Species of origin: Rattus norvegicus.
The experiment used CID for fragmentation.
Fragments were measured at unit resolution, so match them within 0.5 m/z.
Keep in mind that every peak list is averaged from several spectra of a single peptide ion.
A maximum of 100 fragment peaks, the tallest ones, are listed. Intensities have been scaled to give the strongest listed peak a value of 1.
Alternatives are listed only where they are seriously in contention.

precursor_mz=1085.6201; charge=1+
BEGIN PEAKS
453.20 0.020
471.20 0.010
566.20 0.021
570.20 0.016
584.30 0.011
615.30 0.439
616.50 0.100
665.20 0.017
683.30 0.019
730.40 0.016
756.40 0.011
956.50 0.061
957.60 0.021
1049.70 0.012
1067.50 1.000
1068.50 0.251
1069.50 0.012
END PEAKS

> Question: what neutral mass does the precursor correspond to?
1084.613 Da; that is (m/z − 1.00728) times 1.

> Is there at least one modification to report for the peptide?
No modification to report.

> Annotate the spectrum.
ion	m/z
y5+	615.30
y8+ +IID	956.50
b5-H2O+	566.20
precursor-H2O+	1067.50
y8+ isotope	957.60

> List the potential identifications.
#1 EIIDLVLDR (prob. 0.99)